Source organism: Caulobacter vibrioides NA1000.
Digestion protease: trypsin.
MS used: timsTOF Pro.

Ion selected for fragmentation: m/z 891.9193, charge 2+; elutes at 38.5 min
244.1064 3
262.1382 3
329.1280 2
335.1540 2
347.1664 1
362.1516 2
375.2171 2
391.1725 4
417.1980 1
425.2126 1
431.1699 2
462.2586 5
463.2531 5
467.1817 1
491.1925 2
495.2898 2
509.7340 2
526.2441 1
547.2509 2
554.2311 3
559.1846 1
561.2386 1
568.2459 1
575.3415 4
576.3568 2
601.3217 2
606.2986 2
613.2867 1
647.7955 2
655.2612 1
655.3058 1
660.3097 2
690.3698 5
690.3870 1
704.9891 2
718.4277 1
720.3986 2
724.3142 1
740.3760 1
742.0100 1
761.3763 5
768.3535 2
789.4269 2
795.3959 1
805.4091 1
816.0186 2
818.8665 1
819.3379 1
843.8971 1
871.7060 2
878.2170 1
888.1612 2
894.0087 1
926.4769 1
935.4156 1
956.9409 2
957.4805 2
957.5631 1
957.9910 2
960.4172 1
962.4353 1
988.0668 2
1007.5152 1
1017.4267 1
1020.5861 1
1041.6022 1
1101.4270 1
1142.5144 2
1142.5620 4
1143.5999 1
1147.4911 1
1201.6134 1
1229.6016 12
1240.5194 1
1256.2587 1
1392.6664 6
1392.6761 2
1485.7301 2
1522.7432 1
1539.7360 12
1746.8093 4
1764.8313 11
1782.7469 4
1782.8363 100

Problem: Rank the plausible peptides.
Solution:
* GWFYSTDHVDISLDK (high)

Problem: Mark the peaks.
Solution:
244.1064  b2
262.1382  y2
375.2171  y3
391.1725  b3
462.2586  y4
526.2441  a4
547.2509  b9++
554.2311  b4
575.3415  y5
606.2986  y11-H2O++
690.3698  y6
724.3142  b6-H2O
761.3763  y13-H2O++
789.4269  y7
818.8665  b14++
926.4769  y8
1142.5620  y10
1229.6016  y11
1392.6664  y12
1539.7360  y13
1782.8363  precursor

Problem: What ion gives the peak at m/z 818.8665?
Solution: What appears at m/z 818.8665 is b14++, namely the first 14 residues (GWFYSTDHVDISLD), charge 2+.

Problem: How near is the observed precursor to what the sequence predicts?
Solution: The theoretical value, m/z 891.9203, yields a relative error of -1.1 ppm.